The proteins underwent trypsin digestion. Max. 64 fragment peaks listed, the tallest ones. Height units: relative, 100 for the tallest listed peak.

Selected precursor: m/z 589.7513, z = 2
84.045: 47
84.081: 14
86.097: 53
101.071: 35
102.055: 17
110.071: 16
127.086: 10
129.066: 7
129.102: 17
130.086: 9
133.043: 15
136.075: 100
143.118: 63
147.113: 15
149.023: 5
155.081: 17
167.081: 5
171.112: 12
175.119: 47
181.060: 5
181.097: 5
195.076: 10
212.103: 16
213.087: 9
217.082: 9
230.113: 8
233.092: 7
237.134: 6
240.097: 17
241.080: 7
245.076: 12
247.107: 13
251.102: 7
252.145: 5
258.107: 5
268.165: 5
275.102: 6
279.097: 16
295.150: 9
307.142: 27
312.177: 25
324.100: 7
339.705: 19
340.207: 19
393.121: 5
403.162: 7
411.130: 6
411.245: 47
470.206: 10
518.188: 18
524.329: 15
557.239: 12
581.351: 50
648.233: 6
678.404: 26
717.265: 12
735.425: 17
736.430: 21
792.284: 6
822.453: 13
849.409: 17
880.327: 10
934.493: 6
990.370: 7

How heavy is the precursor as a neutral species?
Multiplying (m/z − 1.00728) by 2 gives a neutral mass of 1177.488 Da.

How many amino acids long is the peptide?
9 amino acid residues.

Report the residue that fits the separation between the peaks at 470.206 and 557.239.
The residue mass of serine (S) is 87.032, which matches the gap of 87.033.

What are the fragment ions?
147.113 y1 +K; 307.142 y2 +C(cam); 470.206 y3 +Y; 557.239 y4 +S; 717.265 y5 +C(cam); 880.327 y6 +Y; 171.112 b2 +GI; 129.102 y1-H2O; 130.086 y1-NH3; 990.370 y7-H2O; 143.118 a2; 393.121 int(YC(cam)S-H2O); 411.130 int(YC(cam)S); 84.045 imm(Q-NH3); 84.081 imm(K-NH3); 86.097 imm(L/I); 101.071 imm(Q); 133.043 imm(C(cam)); 136.075 imm(Y)

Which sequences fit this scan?
  GIQYC(cam)SYC(cam)K - 99%

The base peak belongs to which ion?
The peak at m/z 136.075 is imm(Y): the immonium ion of tyrosine.

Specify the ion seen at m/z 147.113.
m/z 147.113 is identified as y1, representing the last residue (K), charge 1+.

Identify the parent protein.
Venom allergen-like protein 6 (Sm-VAL 6, Q1XAN2), residues 411 to 419; the same sequence is also encoded elsewhere (other genes: 4).

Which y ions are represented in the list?
y1, y2, y3, y4, y5 and y6.